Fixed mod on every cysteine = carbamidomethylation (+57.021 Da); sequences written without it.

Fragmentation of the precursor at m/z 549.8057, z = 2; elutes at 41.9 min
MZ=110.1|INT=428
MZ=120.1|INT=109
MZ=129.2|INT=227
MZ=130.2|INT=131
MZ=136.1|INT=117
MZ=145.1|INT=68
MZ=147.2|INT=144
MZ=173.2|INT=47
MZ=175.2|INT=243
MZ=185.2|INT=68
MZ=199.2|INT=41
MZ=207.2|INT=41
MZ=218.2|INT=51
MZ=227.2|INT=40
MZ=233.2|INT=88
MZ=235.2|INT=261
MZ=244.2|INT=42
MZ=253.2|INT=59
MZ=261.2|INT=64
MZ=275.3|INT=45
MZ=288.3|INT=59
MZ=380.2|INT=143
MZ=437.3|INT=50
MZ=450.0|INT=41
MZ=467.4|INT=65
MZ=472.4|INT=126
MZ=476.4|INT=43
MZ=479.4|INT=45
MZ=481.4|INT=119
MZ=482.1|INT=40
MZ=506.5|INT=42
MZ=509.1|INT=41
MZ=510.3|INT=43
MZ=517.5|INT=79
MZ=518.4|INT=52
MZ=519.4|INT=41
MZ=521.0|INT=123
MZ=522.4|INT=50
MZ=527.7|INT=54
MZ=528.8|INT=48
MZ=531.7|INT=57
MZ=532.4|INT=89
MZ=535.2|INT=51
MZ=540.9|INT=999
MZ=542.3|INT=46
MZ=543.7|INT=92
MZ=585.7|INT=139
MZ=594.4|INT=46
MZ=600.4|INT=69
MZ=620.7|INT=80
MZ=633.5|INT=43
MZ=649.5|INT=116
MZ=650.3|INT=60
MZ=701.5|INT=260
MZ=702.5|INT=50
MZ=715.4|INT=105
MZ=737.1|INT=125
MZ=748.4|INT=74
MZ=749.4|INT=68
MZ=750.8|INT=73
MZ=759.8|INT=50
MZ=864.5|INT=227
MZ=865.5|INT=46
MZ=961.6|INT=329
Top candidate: HPYTQALLR 70%; HPYTQALIR 30%
Leucine and isoleucine cannot be told apart here.
Interpreted peaks for the leading candidate: 175.2 -> y1+, 288.3 -> y2+, 472.4 -> y4+, 600.4 -> y5+, 701.5 -> y6+, 864.5 -> y7+, 961.6 -> y8+, 235.2 -> b2+, 380.2 -> b3-H2O+, 207.2 -> a2+, 481.4 -> y8++ or b4-H2O+, 540.9 -> precursor-H2O++, 136.1 -> immonium Y, 702.5 -> y6+ 13C, 865.5 -> y7+ 13C

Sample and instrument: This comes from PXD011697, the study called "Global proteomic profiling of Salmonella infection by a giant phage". This sample is of Salmonella phage SPN3US origin. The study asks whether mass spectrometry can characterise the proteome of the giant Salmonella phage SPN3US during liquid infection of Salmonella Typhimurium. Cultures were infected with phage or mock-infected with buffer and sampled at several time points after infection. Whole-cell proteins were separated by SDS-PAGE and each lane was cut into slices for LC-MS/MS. Conditions of this sample: material: cells; medium: M9CA medium with glucose. Digestion enzyme: trypsin. Instrument | Orbitrap Fusion Lumos. MS2 resolution: low (0.5 m/z tolerance).